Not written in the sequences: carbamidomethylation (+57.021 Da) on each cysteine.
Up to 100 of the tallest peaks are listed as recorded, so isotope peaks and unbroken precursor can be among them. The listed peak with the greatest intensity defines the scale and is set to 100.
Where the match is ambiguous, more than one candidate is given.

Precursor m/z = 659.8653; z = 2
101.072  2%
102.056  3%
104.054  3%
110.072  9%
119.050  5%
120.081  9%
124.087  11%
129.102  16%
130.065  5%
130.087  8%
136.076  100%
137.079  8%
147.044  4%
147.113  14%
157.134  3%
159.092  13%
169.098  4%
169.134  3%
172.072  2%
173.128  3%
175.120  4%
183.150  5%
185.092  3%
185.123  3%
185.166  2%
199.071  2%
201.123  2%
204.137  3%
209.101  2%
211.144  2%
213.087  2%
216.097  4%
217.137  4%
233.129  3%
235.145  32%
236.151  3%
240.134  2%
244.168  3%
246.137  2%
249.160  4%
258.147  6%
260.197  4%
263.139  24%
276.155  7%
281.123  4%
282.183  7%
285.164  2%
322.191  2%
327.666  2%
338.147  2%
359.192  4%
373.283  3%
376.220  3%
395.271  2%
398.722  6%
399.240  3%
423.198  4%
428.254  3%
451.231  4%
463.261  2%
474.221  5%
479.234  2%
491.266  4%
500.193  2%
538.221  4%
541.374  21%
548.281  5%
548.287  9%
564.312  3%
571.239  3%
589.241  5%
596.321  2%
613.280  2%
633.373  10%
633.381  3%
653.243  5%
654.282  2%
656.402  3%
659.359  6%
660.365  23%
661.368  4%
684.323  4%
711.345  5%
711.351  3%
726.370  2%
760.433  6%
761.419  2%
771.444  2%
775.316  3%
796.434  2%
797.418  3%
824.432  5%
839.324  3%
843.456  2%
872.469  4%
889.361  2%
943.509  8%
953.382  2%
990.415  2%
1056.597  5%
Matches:
  VYLATDDPALLK - 99%
Modified residues: none; Formula: C61H99N13O19; Monoisotopic mass: 1317.7180 Da; Cleavages seen: 8 of 11; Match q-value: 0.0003; Measured neutral mass: 1317.716 Da; Order not shown by the fragments: V1-Y2, T5-D6, P8-A9
Peak annotations:
  129.102 y1-H2O
  130.087 y1-NH3
  136.076 imm(Y)
  137.079 imm(Y) isotope
  147.113 y1
  169.098 internal PA
  185.092 internal DP-CO
  213.087 internal DP
  235.145 a2
  236.151 a2 isotope
  260.197 y2
  263.139 b2
  282.183 internal PAL
  373.283 y3
  376.220 b3
  463.261 y9-H2O++
  541.374 y5
  656.402 y6
  872.469 y8
  943.509 y9
  1056.597 y10

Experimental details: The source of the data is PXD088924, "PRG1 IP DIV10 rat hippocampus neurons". Source species: Rattus norvegicus. Experimental condition: material: primary hippocampal neurons, immunoprecipitate; time: 10 days in vitro. Proteins were proteolysed with trypsin. Mass spectrometer: Q Exactive HF-X. Multiply charged fragments may be listed at their singly charged m/z, since the data were charge-deconvoluted.